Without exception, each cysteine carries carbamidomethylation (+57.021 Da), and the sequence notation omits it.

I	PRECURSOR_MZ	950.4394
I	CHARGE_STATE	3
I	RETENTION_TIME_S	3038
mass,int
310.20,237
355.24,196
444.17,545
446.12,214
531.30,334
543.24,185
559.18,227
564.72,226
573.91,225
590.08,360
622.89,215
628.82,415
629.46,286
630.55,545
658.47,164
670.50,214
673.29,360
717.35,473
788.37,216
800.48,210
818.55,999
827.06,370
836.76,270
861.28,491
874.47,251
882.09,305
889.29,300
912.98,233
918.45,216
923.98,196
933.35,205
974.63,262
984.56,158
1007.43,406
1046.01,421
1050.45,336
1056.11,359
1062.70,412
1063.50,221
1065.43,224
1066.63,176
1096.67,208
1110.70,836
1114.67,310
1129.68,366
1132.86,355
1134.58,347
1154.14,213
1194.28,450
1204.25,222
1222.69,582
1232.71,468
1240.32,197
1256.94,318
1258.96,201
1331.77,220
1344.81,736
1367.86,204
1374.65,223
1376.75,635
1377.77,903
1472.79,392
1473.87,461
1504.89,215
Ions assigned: 444.17 (y4 or b8++), 543.24 (y5), 630.55 (y6), 670.50 (b6), 673.29 (b12++), 717.35 (y7), 800.48 (y8-H2O), 818.55 (y8), 874.47 (y16++), 933.35 (y9), 1062.70 (y10), 1063.50 (y10 isotope), 1110.70 (b20++), 1154.14 (b21++), 1344.81 (b12), 1377.77 (y13), 1472.79 (b13)
Peptide call: SEPVKEESSELEQPFAQ[Deamidated]DTSSVGPDR
Probability: 40%
Not ruled out: SEPVKEESSELEQPFAQDTSSVGPDR at M+1 35%; SEPVKEESSELEQ[Deamidated]PFAQDTSSVGPDR 10%; none of these 15%
Observed mass: 2848.296 Da

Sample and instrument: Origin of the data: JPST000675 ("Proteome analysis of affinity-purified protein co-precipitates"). Sample: Homo sapiens. Proteins co-purifying with affinity-purified constructs from nucleosome/chromatin fractions of HEK293T cells were identified by mass spectrometry. Sample conditions: strain: HEK293T; material: nucleosome/chromatin fraction; extract: affinity purification. The digestion used trypsin. MS2 resolution: low (0.5 m/z tolerance).